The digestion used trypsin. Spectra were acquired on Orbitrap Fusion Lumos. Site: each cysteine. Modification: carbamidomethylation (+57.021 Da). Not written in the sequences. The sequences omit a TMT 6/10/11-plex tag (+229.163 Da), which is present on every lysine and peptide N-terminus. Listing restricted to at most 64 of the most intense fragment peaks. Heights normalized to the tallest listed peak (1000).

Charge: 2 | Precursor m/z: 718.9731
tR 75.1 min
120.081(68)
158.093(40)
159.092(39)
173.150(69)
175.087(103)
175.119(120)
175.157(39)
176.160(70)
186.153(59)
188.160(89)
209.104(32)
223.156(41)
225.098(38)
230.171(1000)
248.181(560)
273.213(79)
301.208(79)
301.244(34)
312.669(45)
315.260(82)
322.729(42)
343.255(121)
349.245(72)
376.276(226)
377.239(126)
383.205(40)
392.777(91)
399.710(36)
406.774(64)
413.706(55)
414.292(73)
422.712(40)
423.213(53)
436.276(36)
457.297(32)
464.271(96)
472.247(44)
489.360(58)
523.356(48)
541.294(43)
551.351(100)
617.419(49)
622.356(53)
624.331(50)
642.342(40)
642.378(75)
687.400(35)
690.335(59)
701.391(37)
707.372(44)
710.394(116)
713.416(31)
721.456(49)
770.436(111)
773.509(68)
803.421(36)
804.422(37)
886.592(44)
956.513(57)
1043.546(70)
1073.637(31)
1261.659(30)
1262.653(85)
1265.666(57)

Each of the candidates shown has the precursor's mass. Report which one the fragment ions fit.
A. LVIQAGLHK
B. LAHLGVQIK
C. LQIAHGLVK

Answer B: LAHLGVQIK. Matched b and y ions per candidate: 2 for A, 9 for B and 2 for C.

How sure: 99%
Peak identities: 376.28 is y1 +K, 489.36 is y2 +I, 617.42 is y3 +Q, 773.51 is y5 +GV, 886.59 is y6 +L, 343.26 is b1 +L, 414.29 is b2 +A, 551.35 is b3 +H, 721.46 is b5 +LG, 315.26 is a1, 523.36 is a3, 230.17 is tag ion